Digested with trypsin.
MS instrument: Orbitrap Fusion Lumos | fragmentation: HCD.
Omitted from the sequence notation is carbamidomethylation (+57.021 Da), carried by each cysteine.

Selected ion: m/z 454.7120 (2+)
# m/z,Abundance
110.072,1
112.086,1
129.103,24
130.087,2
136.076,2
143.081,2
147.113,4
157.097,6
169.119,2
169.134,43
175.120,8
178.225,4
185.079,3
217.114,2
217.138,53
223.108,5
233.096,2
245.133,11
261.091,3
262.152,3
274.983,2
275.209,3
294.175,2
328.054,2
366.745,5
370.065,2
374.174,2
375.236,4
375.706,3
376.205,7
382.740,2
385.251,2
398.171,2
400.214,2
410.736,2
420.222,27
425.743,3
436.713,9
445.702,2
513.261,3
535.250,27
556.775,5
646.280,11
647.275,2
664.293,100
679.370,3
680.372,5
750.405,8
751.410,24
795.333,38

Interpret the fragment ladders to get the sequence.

Neutral precursor mass: 907.409 Da, from m/z 454.7120 at charge 2+.

The y ions, taken from the C-terminus, build up from water plus a proton (19.018):
y1 175.120: +156.102 = R
y2 262.152: +87.032 = S
y4 420.222: +158.070 = tentatively A + S, or G + T, order unknown
y5 535.250: +115.028 = D
y6 664.293: +129.043 = E
y7 795.333: +131.040 = M
The whole peptide (MH+) lies 113.08 above the last y ion, matching L/I

b series (read from the N-terminus; start 1.007, a proton):
b2 245.133: +244.126 = tentatively F + P, or L/I + M, order unknown
b3 374.174: +129.041 = E
b? 647.275: +273.101 = tentatively C(+57.02) + L/I, or S + W, order unknown
Going from the last b ion to the whole peptide (MH+ minus water): 243.13 = tentatively D + K, or R + S, order unknown

Putting the steps together: LMED{158.070}SR. This is not a full sequence. Leu and Ile weigh the same, so both are written L.

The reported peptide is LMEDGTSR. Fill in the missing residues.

GT weighs 158.069, for the gap of 158.070.
Total: 907.407 Da calculated, 907.409 Da from the precursor.

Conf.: 99%
Marked peaks: immonium R-NH3 (112.086) | y1 (175.120) | a2 (217.138) | int(ME-CO) (233.096) | b2 (245.133) | int(ME) (261.091) | y2 (262.152) | b3 (374.174) | y7++ (398.171) | y4 (420.222) | y5 (535.250) | y6-H2O (646.280) | b6 (647.275) | y6 (664.293) | y7 (795.333)